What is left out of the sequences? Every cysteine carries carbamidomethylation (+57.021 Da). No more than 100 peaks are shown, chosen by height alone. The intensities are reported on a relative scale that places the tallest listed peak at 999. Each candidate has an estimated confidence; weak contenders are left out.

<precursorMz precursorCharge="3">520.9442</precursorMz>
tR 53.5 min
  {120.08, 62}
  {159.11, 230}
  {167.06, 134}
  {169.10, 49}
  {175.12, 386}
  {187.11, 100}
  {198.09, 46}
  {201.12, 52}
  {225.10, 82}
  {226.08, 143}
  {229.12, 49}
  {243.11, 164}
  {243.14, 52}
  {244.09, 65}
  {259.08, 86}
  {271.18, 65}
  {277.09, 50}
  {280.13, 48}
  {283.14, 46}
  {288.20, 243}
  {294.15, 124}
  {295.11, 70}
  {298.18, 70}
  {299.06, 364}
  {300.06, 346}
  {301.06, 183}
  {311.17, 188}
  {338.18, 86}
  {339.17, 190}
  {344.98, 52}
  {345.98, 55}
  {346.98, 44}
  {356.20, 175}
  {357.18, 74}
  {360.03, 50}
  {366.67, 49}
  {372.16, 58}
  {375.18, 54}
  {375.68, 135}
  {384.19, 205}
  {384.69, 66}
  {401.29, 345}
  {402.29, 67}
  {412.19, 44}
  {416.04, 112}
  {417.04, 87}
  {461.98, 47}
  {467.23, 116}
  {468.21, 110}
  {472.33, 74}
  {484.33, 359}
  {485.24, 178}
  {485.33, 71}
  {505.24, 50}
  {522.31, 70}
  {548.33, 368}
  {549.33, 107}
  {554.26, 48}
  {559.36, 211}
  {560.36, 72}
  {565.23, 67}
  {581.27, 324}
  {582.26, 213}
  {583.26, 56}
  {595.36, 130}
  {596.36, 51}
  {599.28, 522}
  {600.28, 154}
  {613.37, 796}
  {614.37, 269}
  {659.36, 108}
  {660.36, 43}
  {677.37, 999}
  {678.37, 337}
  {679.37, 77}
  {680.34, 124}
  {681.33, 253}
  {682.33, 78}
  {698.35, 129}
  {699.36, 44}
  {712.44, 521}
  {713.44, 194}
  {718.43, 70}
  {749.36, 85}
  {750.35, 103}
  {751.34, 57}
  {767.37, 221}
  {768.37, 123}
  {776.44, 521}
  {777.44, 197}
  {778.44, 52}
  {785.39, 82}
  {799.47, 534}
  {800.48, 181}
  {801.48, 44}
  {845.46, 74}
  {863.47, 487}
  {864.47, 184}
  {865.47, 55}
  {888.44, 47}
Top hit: QNIENVSVEM[Oxidation]LLR
Certainty: very high
PTMs: oxidation on M10
Elemental formula: C65H113N19O23S
Calculated monoisotopic mass: 1559.7977 Da
Precursor error: +8.3 ppm
Intensity explained: 75%
Fragment ions:
159.11,VS-CO internal
169.10,VS-H2O internal
175.12,y1
187.11,VS internal
201.12,VE-CO internal
225.10,b2-H2O
226.08,b2-NH3
229.12,VE internal
243.11,b2
243.14,IE internal
244.09,EN internal
259.08,EM[Oxidation]-H2O internal
271.18,y2-NH3
277.09,EM[Oxidation] internal
288.20,y2
338.18,b3-H2O
339.17,b3-NH3
356.20,b3
357.18,NIE internal
401.29,y3
402.29,y3 M+1
467.23,b4-H2O
468.21,b4-NH3
484.33,y4-CH4SO
485.24,b4
485.33,y4-CH4SO M+1
548.33,y4
549.33,y4 M+1
581.27,b5-H2O
582.26,b5-NH3
583.26,b5-NH3 M+1
599.28,b5
600.28,b5 M+1
613.37,y5-CH4SO
614.37,y5-CH4SO M+1
659.36,y5-H2O
660.36,y5-H2O M+1
677.37,y5
678.37,y5 M+1
679.37,y5 M+2
680.34,b6-H2O
681.33,b6-NH3
682.33,b6-NH3 M+1
698.35,b6
699.36,b6 M+1
712.44,y6-CH4SO
713.44,y6-CH4SO M+1
767.37,b7-H2O
776.44,y6
777.44,y6 M+1
778.44,y6 M+2
785.39,b7
799.47,y7-CH4SO
800.48,y7-CH4SO M+1
801.48,y7-CH4SO M+2
845.46,y7-H2O
863.47,y7
864.47,y7 M+1
865.47,y7 M+2

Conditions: The biological source of the sample is Homo sapiens. Digestion enzyme: trypsin. Fragmentation method: HCD.